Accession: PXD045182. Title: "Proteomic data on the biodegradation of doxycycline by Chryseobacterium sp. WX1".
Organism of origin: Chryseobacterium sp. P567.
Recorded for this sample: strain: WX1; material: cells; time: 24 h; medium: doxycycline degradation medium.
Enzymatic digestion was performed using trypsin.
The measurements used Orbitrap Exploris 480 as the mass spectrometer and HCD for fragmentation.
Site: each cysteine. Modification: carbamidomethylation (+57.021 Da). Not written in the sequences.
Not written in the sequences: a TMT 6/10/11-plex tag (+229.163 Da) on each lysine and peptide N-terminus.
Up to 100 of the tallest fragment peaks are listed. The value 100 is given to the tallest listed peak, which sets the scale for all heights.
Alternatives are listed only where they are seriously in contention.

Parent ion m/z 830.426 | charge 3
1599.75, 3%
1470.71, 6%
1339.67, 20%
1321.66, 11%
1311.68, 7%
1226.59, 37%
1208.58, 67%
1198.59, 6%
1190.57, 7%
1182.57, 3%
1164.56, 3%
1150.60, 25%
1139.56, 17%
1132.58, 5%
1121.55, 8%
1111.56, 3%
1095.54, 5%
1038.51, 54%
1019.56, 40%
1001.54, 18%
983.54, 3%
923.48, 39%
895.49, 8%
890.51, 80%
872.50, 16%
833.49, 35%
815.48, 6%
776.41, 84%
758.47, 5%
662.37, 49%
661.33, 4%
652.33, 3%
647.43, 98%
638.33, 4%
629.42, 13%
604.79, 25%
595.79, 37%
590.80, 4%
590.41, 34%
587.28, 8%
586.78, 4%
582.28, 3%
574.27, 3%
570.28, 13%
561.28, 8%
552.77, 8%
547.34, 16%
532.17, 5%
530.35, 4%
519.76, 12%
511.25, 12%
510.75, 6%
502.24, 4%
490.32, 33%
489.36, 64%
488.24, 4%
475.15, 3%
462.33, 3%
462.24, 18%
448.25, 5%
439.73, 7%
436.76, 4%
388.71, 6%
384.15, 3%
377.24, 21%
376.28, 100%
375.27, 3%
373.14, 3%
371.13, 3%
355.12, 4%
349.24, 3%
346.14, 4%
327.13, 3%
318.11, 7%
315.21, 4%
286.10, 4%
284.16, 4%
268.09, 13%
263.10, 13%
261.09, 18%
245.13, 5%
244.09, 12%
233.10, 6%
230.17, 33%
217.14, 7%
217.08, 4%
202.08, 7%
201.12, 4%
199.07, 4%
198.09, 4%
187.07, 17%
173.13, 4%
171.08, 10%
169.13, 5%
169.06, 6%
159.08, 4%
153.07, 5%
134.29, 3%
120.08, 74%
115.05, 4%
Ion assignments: y1 = 376.28 | y2 = 489.36 | y3 = 590.41 | y4 = 647.43 | y6 = 833.49 | y7 = 890.51 | y8 = 1019.56 | y9 = 1150.60 | b1 = 377.24 | b2 = 490.32 | b3 = 547.34 | b4 = 662.37 | b5 = 776.41 | b6 = 923.48 | b7 = 1038.51 | b8 = 1139.56 | b9 = 1226.59 | b10 = 1339.67 | b11 = 1470.71 | b12 = 1599.75 | y4-H2O = 629.42 | y4-H2O++ = 315.21 | y6-H2O = 815.48 | y7-H2O = 872.50 | y7-H2O++ = 436.76 | y8-H2O = 1001.54 | y9-H2O = 1132.58 | b8-H2O = 1121.55 | b9-H2O = 1208.58 | b10-H2O = 1321.66 | a1 = 349.24 | a2 = 462.33 | a6 = 895.49 | a8 = 1111.56 | a9 = 1198.59 | a10 = 1311.68 | int(GG) = 115.05 | int(GT) = 159.08 | int(EG-H2O) = 169.06 | int(SL-CO) = 173.13 | int(EG) = 187.07 | int(DT-H2O) = 199.07 | int(SL) = 201.12 | int(DT) = 217.08 | int(LM-CO) = 217.14 | int(ME-CO) = 233.10 | int(EGG) = 244.09 | int(LM) = 245.13 | int(ME) = 261.09 | int(FD) = 263.10 | int(MEG) = 318.11 | int(EGGE) = 373.14 | immonium F = 120.08 | whole tag = 230.17
Interpretation: FLGDNFDTSLMEGGEGTLK - high, 99%
Modifications: only the fixed ones | Theoretical neutral mass: 2488.2561 Da | Bond coverage: 17 of 18 | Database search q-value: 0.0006 | Protein: TonB family protein (EU348_01930, A0A411DI79) | Residues: 198-216